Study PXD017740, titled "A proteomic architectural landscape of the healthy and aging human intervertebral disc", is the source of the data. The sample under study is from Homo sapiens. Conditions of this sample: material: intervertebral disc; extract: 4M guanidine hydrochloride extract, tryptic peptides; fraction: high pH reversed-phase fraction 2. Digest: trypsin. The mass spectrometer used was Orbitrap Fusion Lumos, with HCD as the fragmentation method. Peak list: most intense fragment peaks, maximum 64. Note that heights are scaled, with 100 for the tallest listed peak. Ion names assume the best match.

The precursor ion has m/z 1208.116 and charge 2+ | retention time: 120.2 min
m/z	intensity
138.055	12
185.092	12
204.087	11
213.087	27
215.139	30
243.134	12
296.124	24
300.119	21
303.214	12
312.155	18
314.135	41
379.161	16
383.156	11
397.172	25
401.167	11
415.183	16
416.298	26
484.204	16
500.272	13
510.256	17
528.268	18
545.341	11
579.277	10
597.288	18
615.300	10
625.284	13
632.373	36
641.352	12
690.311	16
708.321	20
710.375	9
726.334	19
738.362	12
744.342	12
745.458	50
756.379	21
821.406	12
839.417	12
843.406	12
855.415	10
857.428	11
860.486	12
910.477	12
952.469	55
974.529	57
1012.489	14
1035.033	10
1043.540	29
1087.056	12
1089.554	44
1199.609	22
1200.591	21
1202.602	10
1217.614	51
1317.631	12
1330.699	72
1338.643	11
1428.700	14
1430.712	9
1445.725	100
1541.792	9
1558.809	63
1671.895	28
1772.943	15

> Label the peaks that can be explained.
303.214 y2; 416.298 y3; 545.341 y4; 632.373 y5; 745.458 y6; 860.486 y7; 974.529 y8; 1089.554 y9; 1217.614 y10; 1330.699 y11; 1445.725 y12; 1558.809 y13; 1671.895 y14; 1772.943 y15; 1043.540 y18²⁺; 1087.056 y19²⁺; 243.134 b2; 744.342 b7; 857.428 b8; 1200.591 y10-NH3; 1428.700 y12-NH3; 1541.792 y13-NH3; 1035.033 y18-NH3²⁺; 312.155 b3-H2O; 625.284 b6-H2O; 726.334 b7-H2O; 839.417 b8-H2O; 215.139 a2; 1199.609 precursor-NH3²⁺; 185.092 internal-SP; 213.087 internal-PD; 296.124 internal-PDT-H2O; 300.119 internal-SPD; 314.135 internal-PDT; 401.167 internal-SPDT; 415.183 internal-PDTT; 528.268 internal-PDTTL; 641.352 internal-PDTTLL

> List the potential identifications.
EISPDTTLLDLQN[+0.9840]NDISELRK
Confidence: 0.98
Alternatives: none close

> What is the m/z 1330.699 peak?
m/z 1330.699, ion y11, the last 11 residues (LQNNDISELRK), charge 1+.